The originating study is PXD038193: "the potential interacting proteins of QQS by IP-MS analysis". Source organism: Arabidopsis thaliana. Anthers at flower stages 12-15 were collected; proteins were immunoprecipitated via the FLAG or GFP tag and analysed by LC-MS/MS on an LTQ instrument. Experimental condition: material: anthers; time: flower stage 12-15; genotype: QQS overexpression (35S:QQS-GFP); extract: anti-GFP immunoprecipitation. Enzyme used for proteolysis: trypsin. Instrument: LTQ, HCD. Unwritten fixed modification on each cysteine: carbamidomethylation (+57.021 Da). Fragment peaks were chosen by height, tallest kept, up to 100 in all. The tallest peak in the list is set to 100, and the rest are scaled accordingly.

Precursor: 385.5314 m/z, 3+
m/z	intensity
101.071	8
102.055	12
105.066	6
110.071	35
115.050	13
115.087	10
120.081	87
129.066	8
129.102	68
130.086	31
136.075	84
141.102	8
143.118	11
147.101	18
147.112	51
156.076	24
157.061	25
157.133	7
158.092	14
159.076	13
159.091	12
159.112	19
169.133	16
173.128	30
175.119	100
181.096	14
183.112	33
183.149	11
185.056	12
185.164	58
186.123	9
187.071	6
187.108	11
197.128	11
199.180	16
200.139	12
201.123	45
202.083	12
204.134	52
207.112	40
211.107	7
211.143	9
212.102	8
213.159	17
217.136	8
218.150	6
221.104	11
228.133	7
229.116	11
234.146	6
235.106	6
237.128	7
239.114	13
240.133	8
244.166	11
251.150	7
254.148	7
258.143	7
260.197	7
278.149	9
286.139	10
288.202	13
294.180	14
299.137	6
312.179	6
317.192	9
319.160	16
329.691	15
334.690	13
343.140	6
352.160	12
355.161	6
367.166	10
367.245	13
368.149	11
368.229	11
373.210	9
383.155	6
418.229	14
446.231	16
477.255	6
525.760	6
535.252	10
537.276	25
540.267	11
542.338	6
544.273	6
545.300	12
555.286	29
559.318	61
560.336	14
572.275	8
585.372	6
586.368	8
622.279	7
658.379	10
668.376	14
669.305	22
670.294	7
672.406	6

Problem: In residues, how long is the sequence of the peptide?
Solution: Number of residues: 11.

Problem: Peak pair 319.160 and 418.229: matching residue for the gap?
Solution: Peak-to-peak difference 99.069; matches valine (V), residue mass 99.068.

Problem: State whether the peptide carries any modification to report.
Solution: Negative.

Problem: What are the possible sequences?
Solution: SNGDIIHVDGK
Match confidence: 0.99

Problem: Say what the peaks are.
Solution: {"110.071": "imm(H)", "129.102": "y1-H2O", "130.086": "y1-NH3", "147.112": "y1", "185.056": "b2-NH3", "186.123": "y2-H2O", "187.108": "y2-NH3", "202.083": "b2", "204.134": "y2", "278.149": "y5^2+", "319.160": "y3", "334.690": "y6^2+", "418.229": "y4", "477.255": "y9^2+", "525.760": "y10-NH3^2+", "537.276": "y5-H2O", "555.286": "y5", "668.376": "y6"}

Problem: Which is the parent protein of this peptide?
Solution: Alpha-aminoadipic semialdehyde synthase (LKR/SDH, Q9SMZ4), residues 795 to 805 (not unique: other genes encoding it, 4).

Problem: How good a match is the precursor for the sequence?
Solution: The expected m/z is 385.5315, making the error -0.3 ppm.

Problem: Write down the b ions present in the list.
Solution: b2.